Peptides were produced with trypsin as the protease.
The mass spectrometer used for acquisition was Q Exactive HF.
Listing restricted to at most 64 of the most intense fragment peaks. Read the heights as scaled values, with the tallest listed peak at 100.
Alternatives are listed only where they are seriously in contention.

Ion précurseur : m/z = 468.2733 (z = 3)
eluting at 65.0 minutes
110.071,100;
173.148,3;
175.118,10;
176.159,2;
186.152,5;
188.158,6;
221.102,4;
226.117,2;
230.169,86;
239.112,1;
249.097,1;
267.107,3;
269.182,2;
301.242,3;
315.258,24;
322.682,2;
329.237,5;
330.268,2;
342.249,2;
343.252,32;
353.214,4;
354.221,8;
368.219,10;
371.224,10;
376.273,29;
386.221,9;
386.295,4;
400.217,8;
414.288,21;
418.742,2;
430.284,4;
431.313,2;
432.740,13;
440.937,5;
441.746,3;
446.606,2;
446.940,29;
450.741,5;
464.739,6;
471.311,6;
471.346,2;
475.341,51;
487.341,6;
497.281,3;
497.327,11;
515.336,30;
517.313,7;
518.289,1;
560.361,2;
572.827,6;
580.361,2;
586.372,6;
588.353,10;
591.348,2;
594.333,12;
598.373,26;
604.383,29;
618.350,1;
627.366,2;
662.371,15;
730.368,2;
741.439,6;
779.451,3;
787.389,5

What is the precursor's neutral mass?
It is 1401.798 Da, since (m/z − 1.00728) × 3 gives that value.

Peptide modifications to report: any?
Yes (a TMT 6/10/11-plex tag on the N-terminus, oxidation on M4 and a TMT 6/10/11-plex tag on K8).

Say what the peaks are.
- 110.07: H immonium
- 230.17: cleaved tag
- 239.11: internal HE-CO
- 249.10: internal HE-H2O
- 267.11: internal HE
- 315.26: a1
- 343.25: b1
- 371.22: y4++
- 376.27: y1
- 386.30: a2
- 400.22: b5++
- 414.29: b2
- 446.94: parent-CH4SO+++
- 464.74: b6++
- 475.34: y2
- 487.34: a3
- 497.33: b3-H2O
- 515.34: b3
- 586.37: y3-H2O
- 598.37: b4-CH4SO
- 604.38: y3
- 662.37: b4
- 741.44: y4

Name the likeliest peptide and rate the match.
  (+229.16)-IATM(+15.99)HEVK(+229.16) (0.99)
Likely also present: (+229.16)-VTSAHK(+229.16)GPDETLR, charge 4, m/z 468.02; its peaks: y1 175.12, b2 430.28, b3 517.31, y4 518.29, b4 588.35, y6 730.37, y7 787.39